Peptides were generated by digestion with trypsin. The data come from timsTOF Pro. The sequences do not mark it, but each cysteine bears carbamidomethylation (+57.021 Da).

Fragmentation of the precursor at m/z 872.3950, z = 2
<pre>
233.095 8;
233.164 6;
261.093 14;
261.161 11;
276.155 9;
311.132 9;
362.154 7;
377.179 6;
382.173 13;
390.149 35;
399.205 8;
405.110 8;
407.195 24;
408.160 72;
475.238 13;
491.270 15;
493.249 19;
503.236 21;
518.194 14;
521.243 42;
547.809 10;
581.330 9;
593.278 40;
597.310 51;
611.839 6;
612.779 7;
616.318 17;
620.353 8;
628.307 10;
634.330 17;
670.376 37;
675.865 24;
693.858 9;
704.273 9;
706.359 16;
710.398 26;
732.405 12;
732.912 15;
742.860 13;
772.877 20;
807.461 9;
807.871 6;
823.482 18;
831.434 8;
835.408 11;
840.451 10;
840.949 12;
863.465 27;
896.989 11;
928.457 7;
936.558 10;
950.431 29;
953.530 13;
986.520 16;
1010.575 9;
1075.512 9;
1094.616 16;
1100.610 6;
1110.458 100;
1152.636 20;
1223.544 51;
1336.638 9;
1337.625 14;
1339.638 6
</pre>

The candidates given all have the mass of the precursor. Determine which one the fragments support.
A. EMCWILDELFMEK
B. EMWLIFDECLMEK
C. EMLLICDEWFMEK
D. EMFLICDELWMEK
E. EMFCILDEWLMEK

Answer: D
Matched b and y ions stand at 4 for A, 4 for B, 4 for C, 14 for D and 9 for E.

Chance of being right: 99%
Fragment matches: [(1110.458, "y(8)"), (408.160, "b(3)"), (1223.544, "y(9)"), (521.243, "b(4)"), (593.278, "y(4)"), (390.149, "b(3)-H2O"), (950.431, "y(7)"), (407.195, "y(3)"), (503.236, "b(4)-H2O"), (493.249, "a(4)"), (616.318, "b(5)-H2O"), (634.330, "b(5)"), (706.359, "y(5)"), (261.093, "b(2)"), (518.194, "ICDE internal"), (835.408, "y(6)"), (261.161, "FL internal"), (1336.638, "y(10)"), (276.155, "y(2)"), (233.095, "a(2)"), (405.110, "CDE internal"), (807.871, "y(12)²⁺"), (233.164, "FL-CO internal")]
Further peaks fit a co-eluting peptide: HGPHPASLIALQQISELLLPHTSR (3+), giving y(5) 597.310, y(6) 710.398, y(7) 823.482, y(8) 936.558, b(11) 1094.616, y(10) 1152.636